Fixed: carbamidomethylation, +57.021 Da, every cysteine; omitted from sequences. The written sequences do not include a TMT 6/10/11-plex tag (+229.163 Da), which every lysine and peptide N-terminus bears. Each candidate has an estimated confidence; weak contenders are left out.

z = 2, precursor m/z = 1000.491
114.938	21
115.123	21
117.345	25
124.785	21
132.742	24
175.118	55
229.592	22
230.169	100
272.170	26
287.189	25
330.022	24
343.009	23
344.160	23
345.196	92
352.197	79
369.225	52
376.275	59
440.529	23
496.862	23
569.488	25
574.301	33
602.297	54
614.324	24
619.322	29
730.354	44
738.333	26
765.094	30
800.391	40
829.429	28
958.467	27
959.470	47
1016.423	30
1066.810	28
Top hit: DQEQVELEGESSAPPR
Posterior probability: 99%
Competing matches: -
Mods: only the fixed ones
Calculated mass: 1998.9697 Da
Matched intensity: 54%
Protein: DET1- and DDB1-associated protein 1 (DDA1, Q9BW61)
Position in protein: 73-88
Taxon: Homo sapiens
Stretches of unproven order: Q2-E3, L7-E8, G9-E10, S11-A13
Ions assigned: {"175.118": "y1+", "230.169": "intact tag", "272.170": "y2+", "345.196": "b1+", "352.197": "y3-NH3+", "369.225": "y3+", "574.301": "a3+", "602.297": "b3+", "614.324": "y6+", "730.354": "b4+", "800.391": "y8+", "829.429": "b5+", "958.467": "b6+"}

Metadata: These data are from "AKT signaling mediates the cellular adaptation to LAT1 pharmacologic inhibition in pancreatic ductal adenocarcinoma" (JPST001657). Biological source: Homo sapiens. Digestion: trypsin. Data were collected on Q Exactive.